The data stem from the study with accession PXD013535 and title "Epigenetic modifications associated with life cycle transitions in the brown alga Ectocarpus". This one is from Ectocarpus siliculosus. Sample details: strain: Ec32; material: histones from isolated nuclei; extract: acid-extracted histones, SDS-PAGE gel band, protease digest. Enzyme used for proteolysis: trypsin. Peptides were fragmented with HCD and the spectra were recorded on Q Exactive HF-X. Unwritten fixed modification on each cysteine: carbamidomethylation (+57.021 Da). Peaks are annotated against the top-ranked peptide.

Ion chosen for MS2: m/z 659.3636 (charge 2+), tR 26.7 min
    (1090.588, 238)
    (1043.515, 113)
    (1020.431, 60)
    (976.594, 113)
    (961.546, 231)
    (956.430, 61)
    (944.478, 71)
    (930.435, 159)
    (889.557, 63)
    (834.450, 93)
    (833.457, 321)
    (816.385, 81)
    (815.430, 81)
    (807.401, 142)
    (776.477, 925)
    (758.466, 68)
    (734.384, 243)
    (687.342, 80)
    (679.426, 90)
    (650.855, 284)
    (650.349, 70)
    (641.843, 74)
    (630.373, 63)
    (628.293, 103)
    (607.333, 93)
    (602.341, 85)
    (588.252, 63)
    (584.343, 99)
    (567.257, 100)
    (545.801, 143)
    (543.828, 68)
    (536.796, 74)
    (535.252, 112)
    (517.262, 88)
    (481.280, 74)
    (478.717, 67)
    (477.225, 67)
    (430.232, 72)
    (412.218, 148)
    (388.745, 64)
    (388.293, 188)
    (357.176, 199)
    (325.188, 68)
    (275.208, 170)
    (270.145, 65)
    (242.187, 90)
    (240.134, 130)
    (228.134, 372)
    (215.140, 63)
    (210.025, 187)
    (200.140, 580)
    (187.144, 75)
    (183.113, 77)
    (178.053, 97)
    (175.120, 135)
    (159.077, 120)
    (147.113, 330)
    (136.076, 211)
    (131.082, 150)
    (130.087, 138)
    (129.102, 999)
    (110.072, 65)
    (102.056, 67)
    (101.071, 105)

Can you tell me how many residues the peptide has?
Its length is 11 residues.

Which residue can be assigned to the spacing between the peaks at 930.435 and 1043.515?
Subtraction gives 113.080, which matches the residue mass of leucine or isoleucine (L/I) (113.084).

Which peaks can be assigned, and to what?
147.113 [y1 +K] | 275.208 [y2 +K] | 388.293 [y3 +L] | 734.384 [y6 +CAD] | 833.457 [y7 +V] | 961.546 [y8 +K] | 481.280 [y8²⁺] | 1090.588 [y9 +E] | 545.801 [y9²⁺] | 602.341 [y10²⁺ +L] | 228.134 [b2 +NL] | 357.176 [b3 +E] | 584.343 [b5 +KV] | 930.435 [b8 +CAD] | 1043.515 [b9 +L] | 129.102 [y1-H2O] | 130.087 [y1-NH3] | 536.796 [y9-H2O²⁺] | 200.140 [a2] | 650.349 [precursor-H2O²⁺] | 650.855 [precursor-NH3²⁺] | 242.187 [LK internal] | 102.056 [immonium E]

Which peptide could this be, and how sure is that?
1) NLEKVCADLKK (0.99)
Further peaks fit a co-eluting peptide: LTQSLPPGLHKK (2+, m/z 659.90): 215.140 [b2] | 430.232 [b4] | 679.426 [y6] | 776.477 [y7] | 889.557 [y8] | 976.594 [y9]